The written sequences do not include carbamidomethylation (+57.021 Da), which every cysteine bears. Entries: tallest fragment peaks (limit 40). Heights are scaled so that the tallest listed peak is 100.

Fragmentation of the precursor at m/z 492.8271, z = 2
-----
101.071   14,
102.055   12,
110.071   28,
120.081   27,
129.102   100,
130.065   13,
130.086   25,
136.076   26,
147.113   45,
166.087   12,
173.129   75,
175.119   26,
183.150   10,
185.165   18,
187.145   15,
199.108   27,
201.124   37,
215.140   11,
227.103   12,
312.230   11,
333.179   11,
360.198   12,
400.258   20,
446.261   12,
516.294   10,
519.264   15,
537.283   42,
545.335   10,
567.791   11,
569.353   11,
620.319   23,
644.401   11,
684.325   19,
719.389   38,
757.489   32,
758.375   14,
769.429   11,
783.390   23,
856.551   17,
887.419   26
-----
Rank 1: KVLVVIADK
Posterior probability: 0.99
Modified residues: none
Formula: C46H85N11O12
Calculated mass: 983.6379 Da
Share of listed intensity explained: 29%
Backbone bonds with an ion: 7 of 8
Fragment assignments:
mz,ion
129.102,y1-H2O+
130.086,y1-NH3+
147.113,y1+
333.179,y3+
446.261,y4+
545.335,y5+
644.401,y6+
757.489,y7+
856.551,y8+

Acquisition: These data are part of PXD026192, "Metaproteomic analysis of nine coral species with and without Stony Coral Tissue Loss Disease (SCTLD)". Sample conditions: organism: Meandrina meandrites; material: coral nubbin (tissue with skeleton). Cleavage enzyme: trypsin. The spectra were recorded on Orbitrap Fusion Lumos.